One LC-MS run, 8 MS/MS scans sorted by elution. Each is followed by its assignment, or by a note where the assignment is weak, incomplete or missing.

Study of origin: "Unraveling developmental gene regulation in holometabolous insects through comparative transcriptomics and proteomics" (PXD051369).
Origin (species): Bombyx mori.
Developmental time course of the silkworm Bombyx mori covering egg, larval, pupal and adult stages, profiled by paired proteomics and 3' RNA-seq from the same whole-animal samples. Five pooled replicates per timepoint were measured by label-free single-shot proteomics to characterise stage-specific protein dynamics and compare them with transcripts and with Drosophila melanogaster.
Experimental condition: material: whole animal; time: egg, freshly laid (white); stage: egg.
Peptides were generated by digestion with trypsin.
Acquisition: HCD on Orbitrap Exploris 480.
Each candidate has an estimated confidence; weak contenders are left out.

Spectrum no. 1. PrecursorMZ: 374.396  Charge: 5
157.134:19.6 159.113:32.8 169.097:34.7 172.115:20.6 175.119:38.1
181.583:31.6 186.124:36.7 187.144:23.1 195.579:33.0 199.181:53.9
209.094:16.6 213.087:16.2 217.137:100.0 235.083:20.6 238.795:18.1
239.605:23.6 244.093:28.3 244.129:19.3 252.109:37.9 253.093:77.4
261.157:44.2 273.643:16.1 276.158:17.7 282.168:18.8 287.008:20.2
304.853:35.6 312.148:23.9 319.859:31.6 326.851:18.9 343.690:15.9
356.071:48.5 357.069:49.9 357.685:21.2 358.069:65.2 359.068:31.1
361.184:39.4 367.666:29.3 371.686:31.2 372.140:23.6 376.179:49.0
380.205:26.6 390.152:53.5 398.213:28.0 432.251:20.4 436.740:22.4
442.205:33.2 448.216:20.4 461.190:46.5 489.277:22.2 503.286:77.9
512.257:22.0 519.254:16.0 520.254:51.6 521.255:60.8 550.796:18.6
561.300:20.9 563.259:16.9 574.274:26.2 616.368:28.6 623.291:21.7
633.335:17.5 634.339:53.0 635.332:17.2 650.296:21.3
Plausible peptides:
#1 DHHALK(cam)LIDQQNHNK: 0.70
Measured neutral mass: 1866.944 Da
Marked peaks: 253.093: b(2), 390.152: b(3), 376.179: y(6)-NH3^2+, 461.190: b(4), 261.157: y(2), 442.205: y(7)^2+, 195.579: b(3)^2+, 371.686: b(6)-NH3^2+, 398.213: y(3), 380.205: y(3)-H2O, 574.274: b(5), 312.148: y(5)-NH3^2+, 372.140: b(3)-H2O, 436.740: b(7)^2+, 512.257: y(4), 623.291: y(5)-NH3, 235.083: b(2)-H2O, 244.129: y(2)-NH3, 550.796: b(9)^2+

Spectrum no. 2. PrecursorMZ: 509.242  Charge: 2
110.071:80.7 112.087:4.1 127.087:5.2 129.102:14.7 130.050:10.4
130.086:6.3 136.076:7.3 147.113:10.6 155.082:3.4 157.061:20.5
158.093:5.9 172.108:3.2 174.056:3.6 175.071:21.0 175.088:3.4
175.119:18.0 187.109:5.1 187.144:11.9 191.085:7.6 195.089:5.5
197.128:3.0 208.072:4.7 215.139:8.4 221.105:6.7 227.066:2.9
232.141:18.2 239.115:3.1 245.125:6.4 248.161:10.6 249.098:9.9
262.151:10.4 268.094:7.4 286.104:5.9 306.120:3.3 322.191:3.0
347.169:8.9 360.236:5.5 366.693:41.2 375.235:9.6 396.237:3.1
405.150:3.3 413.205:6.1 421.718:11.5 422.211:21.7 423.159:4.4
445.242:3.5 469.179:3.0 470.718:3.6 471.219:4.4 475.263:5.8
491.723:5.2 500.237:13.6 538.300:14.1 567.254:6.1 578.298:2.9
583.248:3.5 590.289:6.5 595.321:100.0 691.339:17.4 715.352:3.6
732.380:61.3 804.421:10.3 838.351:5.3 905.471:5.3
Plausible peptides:
#1 (ac)-DQHGYISR: 0.80
Measured neutral mass: 1016.469 Da
Marked peaks: 595.321: y(5), 110.071: imm. H, 732.380: y(6), 366.693: y(6)^2+, 422.211: y(7)-NH3^2+, 175.119: y(1), 538.300: y(4), 500.237: prec-H2O^2+, 421.718: y(7)-H2O^2+, 130.050: a(1), 262.151: y(2), 375.235: y(3), 268.094: b(2)-H2O, 136.076: imm. Y, 245.125: y(2)-NH3, 158.093: y(1)-NH3, 286.104: b(2), 195.089: HG internal, 423.159: b(3), 112.087: imm. R-NH3, 715.352: y(6)-NH3, 405.150: b(3)-H2O, 578.298: y(5)-NH3

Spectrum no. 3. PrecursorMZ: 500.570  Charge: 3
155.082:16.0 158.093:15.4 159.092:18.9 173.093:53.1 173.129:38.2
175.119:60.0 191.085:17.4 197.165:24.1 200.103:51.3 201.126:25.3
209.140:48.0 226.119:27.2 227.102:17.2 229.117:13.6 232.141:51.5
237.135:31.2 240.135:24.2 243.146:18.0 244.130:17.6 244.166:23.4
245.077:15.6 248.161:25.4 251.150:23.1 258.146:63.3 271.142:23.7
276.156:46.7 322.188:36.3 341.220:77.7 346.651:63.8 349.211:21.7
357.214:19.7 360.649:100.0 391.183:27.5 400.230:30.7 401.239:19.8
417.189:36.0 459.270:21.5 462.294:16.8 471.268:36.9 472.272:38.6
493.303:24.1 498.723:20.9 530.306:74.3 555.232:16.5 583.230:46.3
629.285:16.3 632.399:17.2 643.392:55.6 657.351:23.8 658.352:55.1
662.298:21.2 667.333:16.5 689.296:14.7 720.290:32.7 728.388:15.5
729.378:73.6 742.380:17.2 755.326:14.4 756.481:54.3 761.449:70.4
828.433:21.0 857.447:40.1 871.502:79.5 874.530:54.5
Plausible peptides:
#1 HVDC(cam)AHIYLN(deam)EK: 0.99
Elemental formula: C65H98N18O21S
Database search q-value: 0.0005
Measured neutral mass: 1498.688 Da
Marked peaks: 360.649: b(6)^2+, 258.146: y(2)-H2O, 209.140: a(2), 276.156: y(2), 583.230: b(5), 322.188: AHI internal, 417.189: b(7)^2+, 720.290: b(6), 237.135: b(2), 391.183: y(3), 498.723: b(8)^2+, 555.232: a(5), 667.333: y(5)

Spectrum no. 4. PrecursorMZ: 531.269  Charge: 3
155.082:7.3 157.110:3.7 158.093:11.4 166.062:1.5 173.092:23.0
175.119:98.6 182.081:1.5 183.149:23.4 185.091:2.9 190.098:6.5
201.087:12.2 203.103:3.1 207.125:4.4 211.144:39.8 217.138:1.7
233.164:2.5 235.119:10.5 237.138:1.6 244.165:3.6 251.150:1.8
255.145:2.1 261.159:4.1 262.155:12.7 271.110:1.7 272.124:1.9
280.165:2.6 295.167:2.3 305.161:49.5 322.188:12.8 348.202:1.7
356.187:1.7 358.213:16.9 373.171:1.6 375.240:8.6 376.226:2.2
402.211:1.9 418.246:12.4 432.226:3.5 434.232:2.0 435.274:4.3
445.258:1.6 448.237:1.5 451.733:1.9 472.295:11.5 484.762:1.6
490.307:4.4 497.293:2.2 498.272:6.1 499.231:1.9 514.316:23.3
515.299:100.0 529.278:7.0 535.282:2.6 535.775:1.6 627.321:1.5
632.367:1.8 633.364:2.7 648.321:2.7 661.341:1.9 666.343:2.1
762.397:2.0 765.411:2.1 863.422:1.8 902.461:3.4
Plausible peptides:
#1 AETTSTVHVHPHLY: 0.90
Elemental formula: C71H106N20O22
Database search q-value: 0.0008
Measured neutral mass: 1590.785 Da
Termini: one end was not made by the enzyme
Marked peaks: 173.092: a(2), 201.087: b(2), 529.278: y(4), 432.226: y(3), 902.461: y(7), 295.167: y(2), 666.343: y(5), 765.411: y(6), 451.733: y(7)^2+, 182.081: y(1)

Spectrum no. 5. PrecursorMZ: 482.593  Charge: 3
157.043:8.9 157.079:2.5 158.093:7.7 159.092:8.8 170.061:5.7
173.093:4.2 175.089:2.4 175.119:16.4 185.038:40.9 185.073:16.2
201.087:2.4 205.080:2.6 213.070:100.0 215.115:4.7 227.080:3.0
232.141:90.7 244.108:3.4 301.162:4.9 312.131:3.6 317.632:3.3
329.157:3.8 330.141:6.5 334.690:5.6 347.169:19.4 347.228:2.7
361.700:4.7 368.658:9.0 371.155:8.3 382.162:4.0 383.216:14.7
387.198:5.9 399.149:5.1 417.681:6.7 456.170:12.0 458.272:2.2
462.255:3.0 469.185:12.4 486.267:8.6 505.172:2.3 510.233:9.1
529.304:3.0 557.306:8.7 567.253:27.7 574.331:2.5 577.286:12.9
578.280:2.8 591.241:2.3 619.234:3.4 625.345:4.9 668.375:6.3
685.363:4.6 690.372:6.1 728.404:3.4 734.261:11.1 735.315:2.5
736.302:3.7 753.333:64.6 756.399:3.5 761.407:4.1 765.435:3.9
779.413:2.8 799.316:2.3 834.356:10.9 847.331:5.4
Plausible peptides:
#1 RTEVAQAIN(deam)DSLK: 0.90
Elemental formula: C60H104N18O23
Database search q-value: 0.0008
Source protein: 3DE-3beta-reductase (101735876, A0A1B2G267)
Measured neutral mass: 1444.757 Da
Marked peaks: 577.286: y(5), 557.306: b(5), 486.267: b(4), 690.372: y(6), 387.198: b(3), 685.363: b(6), 761.407: y(7), 756.399: b(7), 728.404: a(7), 462.255: y(4), 347.228: y(3), 458.272: a(4)

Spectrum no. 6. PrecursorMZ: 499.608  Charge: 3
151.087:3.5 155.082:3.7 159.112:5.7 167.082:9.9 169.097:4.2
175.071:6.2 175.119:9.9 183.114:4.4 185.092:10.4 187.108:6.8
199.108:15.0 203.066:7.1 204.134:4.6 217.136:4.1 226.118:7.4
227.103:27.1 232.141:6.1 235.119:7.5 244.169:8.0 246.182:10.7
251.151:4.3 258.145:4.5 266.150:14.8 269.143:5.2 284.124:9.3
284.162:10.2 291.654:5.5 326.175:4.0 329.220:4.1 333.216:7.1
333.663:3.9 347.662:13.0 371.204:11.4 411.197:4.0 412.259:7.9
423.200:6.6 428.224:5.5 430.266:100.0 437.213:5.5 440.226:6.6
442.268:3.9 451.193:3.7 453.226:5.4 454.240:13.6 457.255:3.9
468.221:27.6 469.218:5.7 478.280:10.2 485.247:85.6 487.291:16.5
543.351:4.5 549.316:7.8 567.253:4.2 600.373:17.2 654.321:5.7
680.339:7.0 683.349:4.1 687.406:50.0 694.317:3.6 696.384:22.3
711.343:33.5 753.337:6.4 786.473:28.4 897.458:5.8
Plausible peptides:
#1 (cam)-KGQNPEVSGIPSVK: 0.45
#2 K(cam)GQNPEVSGIPSVK: 0.30
Localization is not certain.
Measured neutral mass: 1495.802 Da
Marked peaks for the first candidate: 430.266: y(4), 485.247: b(4), 687.406: y(7), 711.343: b(6), 786.473: y(8), 468.221: b(4)-NH3, 227.103: PE internal, 600.373: y(6), 199.108: PE-CO internal, 266.150: PSV-H2O internal, 347.662: b(6)-NH3^2+, 371.204: b(3), 246.182: y(2), 185.092: PS internal, 284.162: PSV internal, 167.082: PS-H2O internal, 412.259: y(4)-H2O, 226.118: b(2)-NH3, 333.216: y(3), 187.108: VS internal, 159.112: VS-CO internal, 469.218: b(9)-NH3^2+, 291.654: b(5)^2+, 543.351: y(5), 258.145: SGI internal, 169.097: VS-H2O internal, 683.349: a(6), 457.255: a(4), 694.317: b(6)-NH3

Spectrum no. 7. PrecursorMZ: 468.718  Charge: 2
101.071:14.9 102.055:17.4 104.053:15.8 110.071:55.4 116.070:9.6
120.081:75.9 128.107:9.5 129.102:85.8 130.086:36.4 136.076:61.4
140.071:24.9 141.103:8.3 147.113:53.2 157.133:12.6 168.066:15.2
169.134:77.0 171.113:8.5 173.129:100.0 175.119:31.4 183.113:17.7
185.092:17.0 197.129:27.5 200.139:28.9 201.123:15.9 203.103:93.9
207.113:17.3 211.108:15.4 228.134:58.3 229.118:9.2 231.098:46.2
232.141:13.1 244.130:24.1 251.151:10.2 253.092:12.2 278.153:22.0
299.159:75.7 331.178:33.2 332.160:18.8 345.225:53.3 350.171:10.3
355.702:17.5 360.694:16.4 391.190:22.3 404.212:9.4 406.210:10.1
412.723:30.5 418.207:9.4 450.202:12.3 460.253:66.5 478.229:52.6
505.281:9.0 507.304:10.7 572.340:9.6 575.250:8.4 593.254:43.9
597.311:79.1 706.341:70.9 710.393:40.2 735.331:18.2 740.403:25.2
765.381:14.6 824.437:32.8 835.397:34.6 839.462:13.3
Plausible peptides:
#1 TEIDSFD(-h2o)K: 0.80
#2 TEIDS(-h2o)FDK: 0.05
Localization is not certain.
Measured neutral mass: 935.421 Da
Marked peaks for the first candidate: 203.103: a(2), 129.102: y(1)-H2O, 120.081: imm. F, 706.341: y(6), 147.113: y(1), 478.229: y(4), 231.098: b(2), 593.254: y(5), 130.086: y(1)-NH3, 244.130: y(2), 102.055: imm. E, 575.250: y(5)-H2O

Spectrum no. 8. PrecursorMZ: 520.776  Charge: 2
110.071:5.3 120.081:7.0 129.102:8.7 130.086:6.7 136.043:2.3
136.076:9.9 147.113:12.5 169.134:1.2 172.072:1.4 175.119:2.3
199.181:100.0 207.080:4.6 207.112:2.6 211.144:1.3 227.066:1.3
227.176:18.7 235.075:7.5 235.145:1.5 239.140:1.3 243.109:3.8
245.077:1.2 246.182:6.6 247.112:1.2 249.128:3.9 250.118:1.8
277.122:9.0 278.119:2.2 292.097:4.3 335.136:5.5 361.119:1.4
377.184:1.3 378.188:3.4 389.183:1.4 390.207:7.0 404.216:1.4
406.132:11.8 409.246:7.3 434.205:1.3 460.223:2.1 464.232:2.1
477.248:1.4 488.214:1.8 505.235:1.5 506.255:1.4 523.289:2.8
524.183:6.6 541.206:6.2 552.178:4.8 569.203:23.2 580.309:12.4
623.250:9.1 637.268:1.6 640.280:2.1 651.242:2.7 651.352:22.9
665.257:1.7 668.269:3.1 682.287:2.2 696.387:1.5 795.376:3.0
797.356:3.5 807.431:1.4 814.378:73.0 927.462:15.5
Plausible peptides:
#1 LIM(diox)AGNYVK: 0.90
Elemental formula: C46H77N11O14S
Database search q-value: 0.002
Measured neutral mass: 1039.537 Da
Marked peaks: 199.181: a(2), 814.378: y(7), 651.352: y(6), 227.176: b(2), 927.462: y(8), 147.113: y(1), 580.309: y(5), 136.076: imm. Y, 277.122: IM(diox) internal, 129.102: y(1)-H2O, 235.075: M(diox)A internal, 409.246: y(3), 390.207: b(3), 130.086: y(1)-NH3, 246.182: y(2), 335.136: GNY internal, 207.080: M(diox)A-CO internal, 292.097: M(diox)AG internal, 249.128: IM(diox)-CO internal, 243.109: AGN internal, 797.356: y(7)-NH3, 795.376: b(7), 523.289: y(4), 464.232: y(8)^2+, 172.072: GN internal, 377.184: NYV internal, 434.205: GNYV internal